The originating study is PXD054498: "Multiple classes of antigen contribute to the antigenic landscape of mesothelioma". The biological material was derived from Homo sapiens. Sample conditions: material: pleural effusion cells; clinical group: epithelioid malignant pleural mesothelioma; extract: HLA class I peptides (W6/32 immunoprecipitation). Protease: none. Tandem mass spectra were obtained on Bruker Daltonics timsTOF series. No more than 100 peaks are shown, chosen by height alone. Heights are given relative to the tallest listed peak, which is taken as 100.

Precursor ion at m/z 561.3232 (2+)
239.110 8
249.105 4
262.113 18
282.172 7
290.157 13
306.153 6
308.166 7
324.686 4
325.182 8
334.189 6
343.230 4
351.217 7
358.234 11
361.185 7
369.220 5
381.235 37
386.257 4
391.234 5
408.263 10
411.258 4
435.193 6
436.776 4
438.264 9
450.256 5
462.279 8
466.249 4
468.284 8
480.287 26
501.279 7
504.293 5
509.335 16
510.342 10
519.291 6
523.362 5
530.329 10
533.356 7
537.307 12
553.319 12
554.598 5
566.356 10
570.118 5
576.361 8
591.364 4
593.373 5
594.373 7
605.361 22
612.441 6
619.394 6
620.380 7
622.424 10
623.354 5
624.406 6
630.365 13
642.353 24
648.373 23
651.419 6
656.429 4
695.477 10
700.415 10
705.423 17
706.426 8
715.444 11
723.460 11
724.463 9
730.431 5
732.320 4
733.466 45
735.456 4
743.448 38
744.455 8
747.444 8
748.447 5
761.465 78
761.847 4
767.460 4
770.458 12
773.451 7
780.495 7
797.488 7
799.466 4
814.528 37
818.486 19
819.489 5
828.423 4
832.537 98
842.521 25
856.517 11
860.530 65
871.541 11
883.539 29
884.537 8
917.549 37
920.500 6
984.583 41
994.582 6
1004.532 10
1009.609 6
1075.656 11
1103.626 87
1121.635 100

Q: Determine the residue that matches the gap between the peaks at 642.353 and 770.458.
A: The gap comes to 128.105. The residue that fits is lysine (K), residue mass 128.095.

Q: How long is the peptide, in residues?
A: It has 10 residues.

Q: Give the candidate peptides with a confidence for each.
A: HTIKPALVGW - 0.99

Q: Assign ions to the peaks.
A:
- 1121.635: precursor
- 832.537: a8
- 761.465: b7
- 860.530: b8
- 733.466: a7
- 984.583: y9
- 743.448: b7-18
- 917.549: b9
- 381.235: b7^2+
- 883.539: y8
- 480.287: b4
- 842.521: b8-18
- 642.353: y6
- 648.373: b6
- 262.113: y2
- 630.365: b6-18
- 770.458: y7
- 438.264: int(PALVG)
- 884.537: y8 M+1
- 239.110: b2
- 744.455: b7-18 M+1
- 462.279: b4-18
- 361.185: y3
- 620.380: a6
- 334.189: b3-18
- 324.686: b6^2+
- 343.230: int(TIK)

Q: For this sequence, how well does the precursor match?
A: By calculation the m/z is 561.3269, which means an error of -6.7 ppm.

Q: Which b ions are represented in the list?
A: b2, b4, b6, b7, b8 and b9.

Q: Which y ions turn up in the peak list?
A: y2, y3, y6, y7, y8 and y9.

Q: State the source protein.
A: Kynureninase (KYNU, Q16719), residues 296 to 305.